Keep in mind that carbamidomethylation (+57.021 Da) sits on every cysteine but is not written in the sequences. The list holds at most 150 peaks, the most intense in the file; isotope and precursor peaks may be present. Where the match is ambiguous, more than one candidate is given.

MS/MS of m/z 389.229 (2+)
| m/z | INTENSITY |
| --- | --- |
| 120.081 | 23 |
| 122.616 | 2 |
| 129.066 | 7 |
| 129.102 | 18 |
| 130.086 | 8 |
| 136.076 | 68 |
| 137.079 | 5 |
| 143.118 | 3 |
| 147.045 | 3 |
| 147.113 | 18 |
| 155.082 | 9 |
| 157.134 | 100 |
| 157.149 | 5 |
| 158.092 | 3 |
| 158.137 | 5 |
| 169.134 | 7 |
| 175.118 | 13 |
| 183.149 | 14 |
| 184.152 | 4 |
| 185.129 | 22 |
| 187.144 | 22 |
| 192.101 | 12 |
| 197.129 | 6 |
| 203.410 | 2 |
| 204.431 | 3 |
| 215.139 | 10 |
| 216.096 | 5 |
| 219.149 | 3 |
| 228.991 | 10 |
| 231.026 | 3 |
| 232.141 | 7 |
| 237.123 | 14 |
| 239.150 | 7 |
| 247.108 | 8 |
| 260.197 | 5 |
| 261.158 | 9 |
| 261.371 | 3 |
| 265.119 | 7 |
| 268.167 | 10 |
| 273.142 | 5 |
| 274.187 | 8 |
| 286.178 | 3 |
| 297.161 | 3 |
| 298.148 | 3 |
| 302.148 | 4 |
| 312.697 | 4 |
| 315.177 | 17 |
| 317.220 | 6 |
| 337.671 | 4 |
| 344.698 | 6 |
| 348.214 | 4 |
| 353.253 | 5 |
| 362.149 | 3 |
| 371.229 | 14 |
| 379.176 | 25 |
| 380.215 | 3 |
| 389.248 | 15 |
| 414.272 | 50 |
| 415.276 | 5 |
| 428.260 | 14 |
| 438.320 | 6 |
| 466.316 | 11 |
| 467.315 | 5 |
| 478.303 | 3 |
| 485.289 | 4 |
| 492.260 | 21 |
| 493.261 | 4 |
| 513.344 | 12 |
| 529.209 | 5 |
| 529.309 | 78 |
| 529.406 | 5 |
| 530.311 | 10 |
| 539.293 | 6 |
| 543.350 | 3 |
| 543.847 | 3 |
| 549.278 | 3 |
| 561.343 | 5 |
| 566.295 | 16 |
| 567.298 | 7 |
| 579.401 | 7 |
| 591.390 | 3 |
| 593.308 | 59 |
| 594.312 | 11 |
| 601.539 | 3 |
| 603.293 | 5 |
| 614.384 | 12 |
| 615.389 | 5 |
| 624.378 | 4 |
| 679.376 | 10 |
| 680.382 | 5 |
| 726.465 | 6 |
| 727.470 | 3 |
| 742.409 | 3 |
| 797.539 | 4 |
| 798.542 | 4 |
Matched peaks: 147.113 = y1; 260.197 = y2; 317.220 = y3; 414.272 = y4; 513.344 = y5; 614.384 = y6; 265.119 = b2; 129.102 = y1-H2O; 130.086 = y1-NH3; 247.108 = b2-H2O; 237.123 = a2; 268.167 = internal PGI; 136.076 = imm Y; 137.079 = imm Y isotope; 415.276 = y4 isotope; 615.389 = y6 isotope
Rank 1: YTVPGIK
Confidence: 0.99
Modifications: none; Explained intensity: 24%; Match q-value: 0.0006; Observed mass: 776.443 Da; Stretches of unproven order: none
Looks chimeric with: ALTIM(+15.99)GR [z=2] - 175.118 = y1; 185.129 = b2; 232.141 = y2; 286.178 = b3; 379.176 = y3; 492.260 = y4; 593.308 = y5

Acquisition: Digest: trypsin. Acquisition: HCD on Orbitrap Exploris 480.